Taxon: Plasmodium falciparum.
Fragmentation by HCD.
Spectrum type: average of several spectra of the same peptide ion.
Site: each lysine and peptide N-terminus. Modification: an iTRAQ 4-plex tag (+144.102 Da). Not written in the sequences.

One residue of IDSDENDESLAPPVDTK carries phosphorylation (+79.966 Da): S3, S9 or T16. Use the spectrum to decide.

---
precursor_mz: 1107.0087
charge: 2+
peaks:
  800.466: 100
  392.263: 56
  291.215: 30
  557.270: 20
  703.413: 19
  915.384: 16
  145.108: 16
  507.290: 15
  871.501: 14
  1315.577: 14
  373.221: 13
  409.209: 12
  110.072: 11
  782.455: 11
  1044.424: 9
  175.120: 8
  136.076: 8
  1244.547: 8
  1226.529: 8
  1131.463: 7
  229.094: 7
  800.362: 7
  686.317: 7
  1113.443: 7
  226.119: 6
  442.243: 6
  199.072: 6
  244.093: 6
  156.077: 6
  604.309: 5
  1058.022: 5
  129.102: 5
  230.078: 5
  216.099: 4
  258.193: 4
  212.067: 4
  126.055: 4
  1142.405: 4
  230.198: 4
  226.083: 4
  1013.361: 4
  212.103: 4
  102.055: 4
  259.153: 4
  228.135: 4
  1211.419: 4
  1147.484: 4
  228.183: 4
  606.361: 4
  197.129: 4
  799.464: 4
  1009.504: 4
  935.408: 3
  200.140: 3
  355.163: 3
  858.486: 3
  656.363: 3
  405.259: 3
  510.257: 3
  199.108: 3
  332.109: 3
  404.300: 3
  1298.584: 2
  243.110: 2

The peptide is IDS[Phospho]DENDESLAPPVDTK; the site is S3. ion(s): b7 at 1013.361 and b8 at 1142.405 | fits: S3 | does not fit: S9. y2 at 392.263, y5 at 703.413 and y6 at 800.466: consistent with S3, not with T16.

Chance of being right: 0.99
Annotation: 800.47 = y6, 392.26 = y2, 291.22 = y1, 557.27 = b4-H3PO4, 703.41 = y5, 915.38 = b7-H3PO4, 145.11 = cleaved tag, 507.29 = y3, 871.50 = y7, 1315.58 = b11-H3PO4, 373.22 = b2, 409.21 = int. PPVD, 782.46 = y6-H2O, 1044.42 = b8-H3PO4, 1244.55 = b10-H3PO4, 1131.46 = b9-H3PO4, 800.36 = b6-H3PO4, 686.32 = b5-H3PO4, 442.24 = b3-H3PO4, 244.09 = int. EN, 1058.02 = prec-H3PO4²⁺, 230.08 = int. ND, 216.10 = int. EN-CO, 258.19 = b1, 1142.41 = b8, 230.20 = a1, 226.08 = int. EN-H2O, 1013.36 = b7, 102.06 = Imm-E, 1211.42 = b9-H2O, 606.36 = y4, 197.13 = int. PV, 510.26 = int. PPVDT, 332.11 = int. DES